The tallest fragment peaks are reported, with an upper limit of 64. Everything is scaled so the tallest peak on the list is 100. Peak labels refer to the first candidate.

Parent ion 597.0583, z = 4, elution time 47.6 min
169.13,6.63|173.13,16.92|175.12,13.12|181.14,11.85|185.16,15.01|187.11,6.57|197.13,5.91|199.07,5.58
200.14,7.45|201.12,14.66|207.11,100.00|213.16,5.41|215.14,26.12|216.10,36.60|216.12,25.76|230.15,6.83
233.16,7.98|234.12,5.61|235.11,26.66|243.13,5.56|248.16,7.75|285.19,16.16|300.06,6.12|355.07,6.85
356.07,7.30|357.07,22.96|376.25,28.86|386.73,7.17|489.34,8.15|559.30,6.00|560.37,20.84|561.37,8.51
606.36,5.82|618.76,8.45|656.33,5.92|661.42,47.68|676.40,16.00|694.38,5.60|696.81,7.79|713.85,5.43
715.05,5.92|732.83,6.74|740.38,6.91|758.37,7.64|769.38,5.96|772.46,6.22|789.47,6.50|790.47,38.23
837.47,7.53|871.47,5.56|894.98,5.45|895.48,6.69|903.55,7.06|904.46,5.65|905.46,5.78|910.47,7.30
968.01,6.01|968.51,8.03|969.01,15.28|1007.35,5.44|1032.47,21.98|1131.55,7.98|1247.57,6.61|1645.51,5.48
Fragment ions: 207.11 is a2, 661.42 is y6, 790.47 is y7, 216.10 is int TN, 376.25 is y3, 235.11 is b2, 215.14 is int IE-CO, 560.37 is y5, 969.01 is y17^2+ 2nd isotope, 618.76 is b11-H2O^2+, 489.34 is y4, 968.51 is y17^2+ isotope, 248.16 is y2, 386.73 is y7-H2O^2+, 903.55 is y8, 230.15 is y2-H2O, 732.83 is b13-NH3^2+, 772.46 is y7-H2O, 968.01 is y17^2+, 243.13 is int IE
Putative IDs:
1. AYTNFDAERDALNIETAIKTK selected as M+1: fairly high
PTMs: none
Chemical formula: C104H166N28O36
Theoretical neutral mass: 2383.2020 Da
Intensity explained: 52%
Neutral mass: 2384.204 Da (M+1 peak)

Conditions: Sample: Homo sapiens. Sample conditions: strain: MDA-MB-231; material: conditioned medium (secretome); method: SILAC, Q Exactive. Digested with trypsin. The fragments were produced by HCD.